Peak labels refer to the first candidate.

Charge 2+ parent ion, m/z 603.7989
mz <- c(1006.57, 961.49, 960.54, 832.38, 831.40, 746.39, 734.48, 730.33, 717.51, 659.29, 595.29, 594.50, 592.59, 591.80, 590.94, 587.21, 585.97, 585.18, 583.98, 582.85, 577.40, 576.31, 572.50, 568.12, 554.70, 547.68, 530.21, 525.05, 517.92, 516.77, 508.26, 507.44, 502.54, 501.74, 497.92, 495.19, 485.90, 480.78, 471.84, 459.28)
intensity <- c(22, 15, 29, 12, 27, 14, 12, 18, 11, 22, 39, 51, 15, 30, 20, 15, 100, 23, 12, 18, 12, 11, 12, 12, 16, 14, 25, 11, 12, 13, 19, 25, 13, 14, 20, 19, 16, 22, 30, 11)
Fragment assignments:
- y7, 831.40
- y8, 960.54
- y8^2, 480.78
- y3 or b4-H2O, 459.28
- y4 or b5-H2O, 530.21
- y5 or b6-H2O, 659.29
- y6 or b7-H2O, 730.33
- parent-H2O^2, 594.50
- y7+i, 832.38
- y8+i, 961.49
Candidates, best first:
- FVETAEAHFR (confidence 0.99)
Modified residues: none; Calculated monoisotopic mass: 1205.5829 Da; Precursor mass error: +0.3 ppm; Bond coverage: 2 of 9; From protein: Ribosomal protein (KP509_36G042400, A0A8T2QBD8); Protein's organism: Ceratopteris richardii; Neutral mass: 1205.583 Da; Order taken from the database: F1-V2, T4-R10

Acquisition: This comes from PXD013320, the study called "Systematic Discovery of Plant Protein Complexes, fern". Species of origin: Ceratopteris richardii. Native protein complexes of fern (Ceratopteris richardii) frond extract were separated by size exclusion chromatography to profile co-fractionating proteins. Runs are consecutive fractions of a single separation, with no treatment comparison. Sample details: run type: fraction series; material: frond extract; extract: native extract, size exclusion chromatography. Enzyme: trypsin. MS used: Orbitrap Fusion. Fragment masses are of low resolution, good to about 0.5 m/z.